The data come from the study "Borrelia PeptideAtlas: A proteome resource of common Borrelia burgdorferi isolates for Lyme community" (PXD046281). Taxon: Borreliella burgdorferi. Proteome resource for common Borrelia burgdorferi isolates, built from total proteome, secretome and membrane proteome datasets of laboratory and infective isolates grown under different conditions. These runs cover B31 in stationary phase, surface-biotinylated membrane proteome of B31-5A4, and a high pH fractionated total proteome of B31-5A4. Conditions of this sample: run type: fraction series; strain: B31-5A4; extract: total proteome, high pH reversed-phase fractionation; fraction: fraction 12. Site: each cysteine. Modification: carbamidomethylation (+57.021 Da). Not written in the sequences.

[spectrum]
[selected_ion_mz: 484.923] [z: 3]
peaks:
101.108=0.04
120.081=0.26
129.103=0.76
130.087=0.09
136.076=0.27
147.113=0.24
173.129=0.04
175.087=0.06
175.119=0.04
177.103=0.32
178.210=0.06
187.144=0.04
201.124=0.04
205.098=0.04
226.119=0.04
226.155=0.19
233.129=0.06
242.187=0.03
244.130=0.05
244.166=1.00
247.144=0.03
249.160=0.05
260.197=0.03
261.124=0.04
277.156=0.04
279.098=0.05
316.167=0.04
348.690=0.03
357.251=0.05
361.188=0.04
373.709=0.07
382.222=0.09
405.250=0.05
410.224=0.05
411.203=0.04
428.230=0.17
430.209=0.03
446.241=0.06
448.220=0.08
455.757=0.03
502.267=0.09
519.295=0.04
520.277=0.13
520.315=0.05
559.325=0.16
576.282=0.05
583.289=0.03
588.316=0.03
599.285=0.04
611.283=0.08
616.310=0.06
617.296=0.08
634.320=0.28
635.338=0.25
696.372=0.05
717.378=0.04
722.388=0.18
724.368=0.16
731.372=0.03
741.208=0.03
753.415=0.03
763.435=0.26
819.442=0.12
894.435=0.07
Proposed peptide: KLYNDPYLW(+15.99)PK 0.99
Formula: C71H101N15O18
Calculated monoisotopic mass: 1451.7449 Da
Share of listed intensity explained: 61%
Cleavages seen: 9 of 10
What each peak is:
101.108 → a1
129.103 → y1-H2O
130.087 → y1-NH3
136.076 → imm. Y
147.113 → y1
226.155 → y2-H2O
233.129 → int(PY-CO)
242.187 → b2
244.166 → y2
249.160 → int(LY-CO)
261.124 → int(PY)
277.156 → int(LY)
316.167 → int(LW(+15.99))
405.250 → b3
410.224 → y6^2
428.230 → y3-H2O
446.241 → y3
502.267 → b4-NH3
519.295 → b4
559.325 → y4
576.282 → int(PYLW(+15.99))
616.310 → b5-H2O
617.296 → b5-NH3
634.320 → b5
722.388 → y5
731.372 → b6
819.442 → y6
894.435 → b7